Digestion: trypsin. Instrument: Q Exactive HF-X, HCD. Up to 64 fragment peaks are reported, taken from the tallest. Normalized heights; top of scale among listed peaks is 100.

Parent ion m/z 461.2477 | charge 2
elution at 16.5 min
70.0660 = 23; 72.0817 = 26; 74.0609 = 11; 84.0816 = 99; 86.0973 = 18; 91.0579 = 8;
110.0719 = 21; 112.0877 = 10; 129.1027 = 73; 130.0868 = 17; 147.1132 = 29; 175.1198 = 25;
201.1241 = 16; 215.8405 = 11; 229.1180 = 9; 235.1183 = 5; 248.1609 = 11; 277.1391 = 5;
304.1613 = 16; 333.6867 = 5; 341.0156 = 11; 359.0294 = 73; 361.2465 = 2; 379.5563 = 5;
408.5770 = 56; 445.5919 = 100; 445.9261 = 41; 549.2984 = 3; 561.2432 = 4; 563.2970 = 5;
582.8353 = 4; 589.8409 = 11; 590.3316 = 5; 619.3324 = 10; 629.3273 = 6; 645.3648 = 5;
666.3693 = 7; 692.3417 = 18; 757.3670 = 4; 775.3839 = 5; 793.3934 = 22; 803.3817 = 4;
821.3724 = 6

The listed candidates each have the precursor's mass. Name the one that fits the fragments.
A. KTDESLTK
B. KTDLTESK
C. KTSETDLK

Which one? A, KTDESLTK. Looking at matched b and y ions, we get 6 for A, 4 for B and 4 for C.

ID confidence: high, 99%
Fragment assignments: imm(T) = 74.06, imm(K-NH3) = 84.08, imm(L/I) = 86.10, y1-H2O = 129.10, y1-NH3 = 130.09, y1 = 147.11, y2 = 248.16, y3 = 361.25, y6 = 692.34, b7-H2O = 757.37, b7 = 775.38, y7 = 793.39